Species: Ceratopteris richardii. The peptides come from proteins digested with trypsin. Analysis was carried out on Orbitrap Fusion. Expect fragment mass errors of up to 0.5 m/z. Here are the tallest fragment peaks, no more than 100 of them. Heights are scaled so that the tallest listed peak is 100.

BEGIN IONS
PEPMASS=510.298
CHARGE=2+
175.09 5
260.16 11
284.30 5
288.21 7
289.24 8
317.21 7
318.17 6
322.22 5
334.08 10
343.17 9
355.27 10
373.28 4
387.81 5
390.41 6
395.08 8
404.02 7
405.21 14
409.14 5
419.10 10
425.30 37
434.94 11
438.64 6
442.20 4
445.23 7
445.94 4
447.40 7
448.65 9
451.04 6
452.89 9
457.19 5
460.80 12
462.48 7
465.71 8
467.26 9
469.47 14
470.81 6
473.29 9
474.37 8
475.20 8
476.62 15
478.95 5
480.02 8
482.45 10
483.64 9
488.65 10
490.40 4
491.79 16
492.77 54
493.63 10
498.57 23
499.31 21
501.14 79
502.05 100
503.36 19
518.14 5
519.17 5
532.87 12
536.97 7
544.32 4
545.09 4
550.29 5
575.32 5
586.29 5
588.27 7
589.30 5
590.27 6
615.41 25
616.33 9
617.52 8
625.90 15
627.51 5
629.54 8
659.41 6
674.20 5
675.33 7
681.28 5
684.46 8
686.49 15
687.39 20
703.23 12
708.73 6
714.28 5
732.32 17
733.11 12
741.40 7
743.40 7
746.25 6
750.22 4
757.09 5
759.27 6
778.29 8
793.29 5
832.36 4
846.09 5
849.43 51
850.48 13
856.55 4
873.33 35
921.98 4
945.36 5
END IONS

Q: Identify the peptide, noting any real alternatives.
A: VAYALGQGLK
Reliability: almost certain

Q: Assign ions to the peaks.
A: 501.14: p-H2O^2, 849.43: y8, 425.30: y8^2, 873.33: b9, 615.41: y6, 686.49: y7, 405.21: b4, 850.48: y8 13C, 460.80: y9^2, 703.23: b7, 260.16: y2, 334.08: b3, 616.33: y6 13C, 743.40: b8-NH3, 445.23: y4, 317.21: y3, 575.32: b6, 518.14: b5